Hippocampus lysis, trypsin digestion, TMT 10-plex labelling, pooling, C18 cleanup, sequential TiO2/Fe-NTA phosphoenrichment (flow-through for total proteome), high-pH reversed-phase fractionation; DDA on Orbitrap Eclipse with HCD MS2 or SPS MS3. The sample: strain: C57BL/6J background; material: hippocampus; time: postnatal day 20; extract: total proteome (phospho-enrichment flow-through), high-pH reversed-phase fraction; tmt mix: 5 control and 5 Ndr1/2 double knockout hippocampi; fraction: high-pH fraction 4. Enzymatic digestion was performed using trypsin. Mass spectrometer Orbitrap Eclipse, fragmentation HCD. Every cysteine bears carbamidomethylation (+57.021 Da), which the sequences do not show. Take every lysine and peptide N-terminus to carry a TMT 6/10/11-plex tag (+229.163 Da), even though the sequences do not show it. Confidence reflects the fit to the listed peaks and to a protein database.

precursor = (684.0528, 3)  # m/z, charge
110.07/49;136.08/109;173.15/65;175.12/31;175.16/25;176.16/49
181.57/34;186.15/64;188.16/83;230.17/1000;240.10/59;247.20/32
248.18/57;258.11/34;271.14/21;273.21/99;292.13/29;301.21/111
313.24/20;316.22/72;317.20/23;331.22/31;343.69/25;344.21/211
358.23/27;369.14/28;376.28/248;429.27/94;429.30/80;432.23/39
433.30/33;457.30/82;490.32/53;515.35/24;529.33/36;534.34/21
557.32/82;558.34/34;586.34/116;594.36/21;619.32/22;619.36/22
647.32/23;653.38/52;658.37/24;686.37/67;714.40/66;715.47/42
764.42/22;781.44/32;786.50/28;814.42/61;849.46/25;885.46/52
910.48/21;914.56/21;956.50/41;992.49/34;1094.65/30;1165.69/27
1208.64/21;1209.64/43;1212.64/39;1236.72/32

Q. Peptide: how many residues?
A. Residue count: 14.

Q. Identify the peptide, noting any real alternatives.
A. AQQEQAAYQASLRK
Confidence: high

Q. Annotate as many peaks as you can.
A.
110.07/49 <unknown>;136.08/109 <imm. Y>;173.15/65 <unknown>;175.12/31 <unknown>;175.16/25 <unknown>;176.16/49 <unknown>
181.57/34 <unknown>;186.15/64 <unknown>;188.16/83 <unknown>;230.17/1000 <intact tag>;240.10/59 <unknown>;247.20/32 <unknown>
248.18/57 <unknown>;258.11/34 <unknown>;271.14/21 <int. QAA>;273.21/99 <a1>;292.13/29 <unknown>;301.21/111 <b1>
313.24/20 <unknown>;316.22/72 <unknown>;317.20/23 <unknown>;331.22/31 <unknown>;343.69/25 <unknown>;344.21/211 <unknown>
358.23/27 <unknown>;369.14/28 <unknown>;376.28/248 <y1>;429.27/94 <b2>;429.30/80 <unknown>;432.23/39 <unknown>
433.30/33 <unknown>;457.30/82 <unknown>;490.32/53 <unknown>;515.35/24 <y2-NH3>;529.33/36 <a3>;534.34/21 <unknown>
557.32/82 <b3>;558.34/34 <unknown>;586.34/116 <unknown>;594.36/21 <unknown>;619.32/22 <unknown>;619.36/22 <unknown>
647.32/23 <unknown>;653.38/52 <unknown>;658.37/24 <a4>;686.37/67 <b4>;714.40/66 <unknown>;715.47/42 <y4-NH3>
764.42/22 <unknown>;781.44/32 <unknown>;786.50/28 <y5-NH3>;814.42/61 <b5>;849.46/25 <unknown>;885.46/52 <b6>
910.48/21 <unknown>;914.56/21 <y6-NH3>;956.50/41 <b7>;992.49/34 <unknown>;1094.65/30 <y7>;1165.69/27 <y8>
1208.64/21 <unknown>;1209.64/43 <unknown>;1212.64/39 <unknown>;1236.72/32 <y9>
Probably mixed in: NLEQYNK, charge 2, m/z 683.89; its peaks: b2 (457.30), y2 (490.32), b3 (586.34), y3 (653.38), b4 (714.40), y4 (781.44), y5 (910.48)